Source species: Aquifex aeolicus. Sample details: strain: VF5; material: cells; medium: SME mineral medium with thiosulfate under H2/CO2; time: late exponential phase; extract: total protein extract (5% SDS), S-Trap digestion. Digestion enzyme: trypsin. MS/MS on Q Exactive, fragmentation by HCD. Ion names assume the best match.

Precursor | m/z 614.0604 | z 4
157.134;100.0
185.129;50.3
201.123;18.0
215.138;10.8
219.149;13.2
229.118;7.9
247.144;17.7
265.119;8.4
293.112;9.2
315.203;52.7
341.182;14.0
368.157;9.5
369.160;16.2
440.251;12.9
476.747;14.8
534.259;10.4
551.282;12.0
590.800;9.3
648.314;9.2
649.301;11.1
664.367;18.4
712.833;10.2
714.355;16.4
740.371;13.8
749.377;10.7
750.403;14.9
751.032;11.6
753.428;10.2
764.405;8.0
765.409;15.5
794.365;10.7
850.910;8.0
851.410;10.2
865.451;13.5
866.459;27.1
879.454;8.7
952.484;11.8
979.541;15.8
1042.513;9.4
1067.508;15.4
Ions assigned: 315.20 is y3, 952.48 is y9, 476.75 is y9++, 1067.51 is y10, 534.26 is y10++, 590.80 is y11++, 648.31 is y12++, 712.83 is y13++, 794.37 is y14++, 850.91 is y15++, 185.13 is b2, 201.12 is y2-NH3, 157.13 is a2, 229.12 is int(DL), 265.12 is int(YE-CO), 293.11 is int(YE), 341.18 is int(PDK), 368.16 is int(THE), 440.25 is int(PDKV), 851.41 is y15++ isotope
First choice: AIEPDKVIYEDLN(+0.98)GNTHEVPAK (prob. 90%)
Precursor mass error: +0.1 ppm | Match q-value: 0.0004 | Taxon: Aquifex aeolicus | Measured neutral mass: 2452.212 Da | Order not shown by the fragments: A1-I2, E3-V7, G14-V19, P20-K22